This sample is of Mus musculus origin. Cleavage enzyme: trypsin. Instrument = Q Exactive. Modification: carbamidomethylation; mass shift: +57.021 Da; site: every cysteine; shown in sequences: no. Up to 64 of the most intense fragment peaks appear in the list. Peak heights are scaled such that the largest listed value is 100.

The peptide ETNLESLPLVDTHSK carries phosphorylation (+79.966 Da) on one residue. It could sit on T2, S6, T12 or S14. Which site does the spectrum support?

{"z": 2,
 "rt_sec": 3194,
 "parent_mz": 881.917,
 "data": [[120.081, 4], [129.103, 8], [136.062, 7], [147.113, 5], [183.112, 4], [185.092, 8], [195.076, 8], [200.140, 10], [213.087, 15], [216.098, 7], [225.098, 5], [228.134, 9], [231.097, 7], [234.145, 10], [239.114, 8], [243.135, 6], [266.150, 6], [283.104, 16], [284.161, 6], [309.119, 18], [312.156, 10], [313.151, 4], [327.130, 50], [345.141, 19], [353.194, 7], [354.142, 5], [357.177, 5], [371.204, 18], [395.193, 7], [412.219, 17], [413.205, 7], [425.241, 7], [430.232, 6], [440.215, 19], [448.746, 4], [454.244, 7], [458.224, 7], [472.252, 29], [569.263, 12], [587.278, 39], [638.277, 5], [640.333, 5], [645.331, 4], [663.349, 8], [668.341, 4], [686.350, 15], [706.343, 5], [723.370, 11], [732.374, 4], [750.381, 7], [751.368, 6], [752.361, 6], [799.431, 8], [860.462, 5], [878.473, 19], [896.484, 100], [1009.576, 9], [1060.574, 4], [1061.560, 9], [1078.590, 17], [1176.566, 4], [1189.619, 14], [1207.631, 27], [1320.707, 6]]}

The site that agrees with b2+ at 231.097, b3+ at 345.141 and b4+ at 458.224 is S6 and not T2. S6 accounts for y4+ at 472.252, y6+ at 686.350 and y8+ at 896.484, which T12 cannot do. The ions y3+ at 371.204, y4+ at 472.252 and y8+ at 896.484 fit S6 and not S14. S6 bears the modification, and the peptide is ETNLES[Phospho]LPLVDTHSK.

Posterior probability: 99%
Labelled peaks: y1-H2O+ 129.103, y1+ 147.113, int(NL-CO) 200.140, b2-H2O+ 213.087, int(TN) 216.098, int(HS) 225.098, int(NL) 228.134, b2+ 231.097, y2+ 234.145, int(TH) 239.114, int(LE) 243.135, b3-H2O+ 327.130, b3+ 345.141, y3-H2O+ 353.194, int(DTH) 354.142, int(NLE) 357.177, y3+ 371.204, int(PLVD) 425.241, a4+ 430.232, b4-H2O+ 440.215, y8++ 448.746, y4-H2O+ 454.244, b4+ 458.224, y4+ 472.252, b5-H2O+ 569.263, int(PLVDTH) 663.349, y6-H2O+ 668.341, y6+ 686.350, y7+ 799.431, y8-H2O+ 878.473, y8+ 896.484, y9+ 1009.576, b10+ 1176.566, y11-H3PO4+ 1207.631, y12-H3PO4+ 1320.707